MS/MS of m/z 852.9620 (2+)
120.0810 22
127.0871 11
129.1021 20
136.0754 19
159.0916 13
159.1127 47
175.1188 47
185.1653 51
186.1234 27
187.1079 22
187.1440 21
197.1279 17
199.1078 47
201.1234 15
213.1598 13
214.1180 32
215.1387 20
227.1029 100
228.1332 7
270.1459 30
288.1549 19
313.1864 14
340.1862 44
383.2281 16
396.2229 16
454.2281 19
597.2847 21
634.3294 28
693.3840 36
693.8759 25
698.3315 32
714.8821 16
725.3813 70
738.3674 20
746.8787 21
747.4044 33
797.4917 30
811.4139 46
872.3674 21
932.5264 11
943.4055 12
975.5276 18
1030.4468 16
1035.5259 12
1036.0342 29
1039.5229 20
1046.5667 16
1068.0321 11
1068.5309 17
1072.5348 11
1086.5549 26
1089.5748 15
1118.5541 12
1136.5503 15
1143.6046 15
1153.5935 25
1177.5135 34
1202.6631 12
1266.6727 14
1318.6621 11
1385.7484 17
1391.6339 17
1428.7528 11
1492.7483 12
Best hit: VIPELNGK(carb)LTGM(ox)AFR (prob. 0.90)
PTMs: carbamylation on K8 and oxidation on M12
Chemical formula: C75H125N21O22S
Intensity explained: 33%
Source protein: Glyceraldehyde-3-phosphate dehydrogenase (DPMN_123012, A0A9D4GTI0)
Protein's organism: Dreissena polymorpha
Measured neutral mass: 1703.909 Da
Marked peaks: 175.1188 -> y1+ | 597.2847 -> y5+ | 698.3315 -> y6+ | 811.4139 -> y7+ | 1039.5229 -> y9+ | 1153.5935 -> y10+ | 1266.6727 -> y11+ | 1492.7483 -> y13+ | 746.8787 -> y13++ | 213.1598 -> b2+ | 634.3294 -> y6-CH4SO+ | 1089.5748 -> y10-CH4SO+ | 1136.5503 -> y10-NH3+ | 1202.6631 -> y11-CH4SO+ | 1428.7528 -> y13-CH4SO+ | 714.8821 -> y13-CH4SO++ | 738.3674 -> y13-NH3++ | 185.1653 -> a2+ | 340.1862 -> int IPE | 454.2281 -> int PELN | 120.0810 -> F immonium

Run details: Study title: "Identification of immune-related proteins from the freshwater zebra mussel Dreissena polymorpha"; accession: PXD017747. organism=Dreissena polymorpha. The sample was digested using trypsin. Which instrument? Q Exactive HF.